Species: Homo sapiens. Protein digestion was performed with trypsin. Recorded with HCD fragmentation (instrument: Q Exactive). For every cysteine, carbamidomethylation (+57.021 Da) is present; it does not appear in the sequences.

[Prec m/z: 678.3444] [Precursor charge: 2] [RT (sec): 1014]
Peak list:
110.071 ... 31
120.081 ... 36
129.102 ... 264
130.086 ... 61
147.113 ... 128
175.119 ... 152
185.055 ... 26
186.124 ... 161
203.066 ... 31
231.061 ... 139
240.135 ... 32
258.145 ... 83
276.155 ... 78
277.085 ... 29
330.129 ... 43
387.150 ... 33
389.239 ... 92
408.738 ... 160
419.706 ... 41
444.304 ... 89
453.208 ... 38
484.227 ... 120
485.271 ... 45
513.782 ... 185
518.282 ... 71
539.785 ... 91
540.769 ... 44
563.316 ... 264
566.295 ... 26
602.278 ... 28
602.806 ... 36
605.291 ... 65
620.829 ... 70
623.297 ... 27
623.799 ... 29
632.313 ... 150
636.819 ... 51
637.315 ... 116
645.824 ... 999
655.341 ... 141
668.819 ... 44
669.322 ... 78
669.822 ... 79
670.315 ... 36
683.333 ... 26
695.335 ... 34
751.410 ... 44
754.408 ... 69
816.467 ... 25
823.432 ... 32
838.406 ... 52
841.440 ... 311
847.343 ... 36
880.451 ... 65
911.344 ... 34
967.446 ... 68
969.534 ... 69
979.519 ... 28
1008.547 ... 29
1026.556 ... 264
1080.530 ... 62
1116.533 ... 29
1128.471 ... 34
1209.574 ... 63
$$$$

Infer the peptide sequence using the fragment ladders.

The precursor has m/z 678.3444 and charge 2+, which gives a neutral mass of 1354.674 Da.

y ladder as read from the C-terminus, with water plus a proton (19.018) as the base:
y1 147.113: +128.095 = K
y2 276.155: +129.042 = E
y3 389.239: +113.084 = L/I
y4 518.282: +129.043 = E
y5 655.341: +137.059 = H
y6 754.408: +99.067 = V
y7 841.440: +87.032 = S
y8 969.534: +128.094 = K
y9 1026.556: +57.022 = G
Interval from the last y ion to the full peptide (MH+): 329.13 = residues left unassigned

b ladder (N-terminus first), start = proton (1.007):
b2 231.061: +230.054 = a gap consistent with D + D
b3 330.129: +99.068 = V
b4 387.150: +57.021 = G
b6 602.278: +215.128 = possibly K + S (order not shown)
b8 838.406: +236.128 = possibly H + V (order not shown)
b9 967.446: +129.040 = E
b10 1080.530: +113.084 = L/I
b11 1209.574: +129.044 = E
From: last b ion; to: whole peptide (MH+ - H2O); difference: 128.10 = K

Result: {230.054}VGKSVHELEK, incomplete where a mass is shown. I and L are not distinguished.

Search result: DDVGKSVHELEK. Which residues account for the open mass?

- DD: calculated 230.054, observed 230.054
The whole peptide comes to 1354.673 Da, against 1354.674 measured.

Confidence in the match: almost certain, 99%
Fragment annotation:
147.11	y1
276.16	y2
389.24	y3
518.28	y4
655.34	y5
754.41	y6
841.44	y7
969.53	y8
485.27	y8^2+
1026.56	y9
513.78	y9^2+
563.32	y10^2+
620.83	y11^2+
231.06	b2
330.13	b3
387.15	b4
602.28	b6
838.41	b8
419.71	b8^2+
967.45	b9
484.23	b9^2+
1080.53	b10
540.77	b10^2+
1209.57	b11
605.29	b11^2+
129.10	y1-H2O
130.09	y1-NH3
258.15	y2-H2O
823.43	y7-H2O
1008.55	y9-H2O
683.33	b7-H2O
203.07	a2
186.12	int. GK
453.21	int. SVHE
110.07	imm(H)